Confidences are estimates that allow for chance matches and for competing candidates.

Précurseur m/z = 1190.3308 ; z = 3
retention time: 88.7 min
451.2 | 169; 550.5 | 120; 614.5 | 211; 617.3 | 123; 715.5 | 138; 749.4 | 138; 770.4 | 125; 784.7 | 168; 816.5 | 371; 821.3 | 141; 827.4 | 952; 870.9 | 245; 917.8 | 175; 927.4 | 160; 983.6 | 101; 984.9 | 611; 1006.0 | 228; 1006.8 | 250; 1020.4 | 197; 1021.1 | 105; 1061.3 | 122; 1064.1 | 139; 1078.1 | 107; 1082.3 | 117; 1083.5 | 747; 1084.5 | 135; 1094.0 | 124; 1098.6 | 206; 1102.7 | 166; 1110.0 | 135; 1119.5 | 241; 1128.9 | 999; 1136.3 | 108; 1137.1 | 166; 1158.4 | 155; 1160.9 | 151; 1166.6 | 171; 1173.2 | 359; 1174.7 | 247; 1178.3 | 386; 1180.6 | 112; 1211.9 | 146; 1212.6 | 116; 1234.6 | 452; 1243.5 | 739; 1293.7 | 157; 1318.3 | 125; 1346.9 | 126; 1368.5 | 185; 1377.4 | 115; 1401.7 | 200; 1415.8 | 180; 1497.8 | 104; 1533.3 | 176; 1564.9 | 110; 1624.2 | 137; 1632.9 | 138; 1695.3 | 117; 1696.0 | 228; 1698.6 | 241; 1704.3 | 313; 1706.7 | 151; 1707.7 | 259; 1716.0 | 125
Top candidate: no confident match

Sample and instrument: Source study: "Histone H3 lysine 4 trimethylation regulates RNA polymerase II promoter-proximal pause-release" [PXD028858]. Organism: Mus musculus. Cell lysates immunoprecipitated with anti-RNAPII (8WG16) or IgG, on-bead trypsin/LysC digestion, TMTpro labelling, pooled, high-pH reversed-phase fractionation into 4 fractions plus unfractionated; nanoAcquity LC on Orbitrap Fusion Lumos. Recorded for this sample: strain: E14 embryonic stem cells, DPY30-mAID; material: cells; extract: immunoprecipitate; mixed conditions: vehicle (DMSO) 0 h and auxin 8 h; anti-RNA polymerase II and IgG control pull-downs. The protease used was trypsin. MS/MS on Orbitrap Fusion Lumos, fragmentation by CID. Fragment tolerance: 0.5 m/z.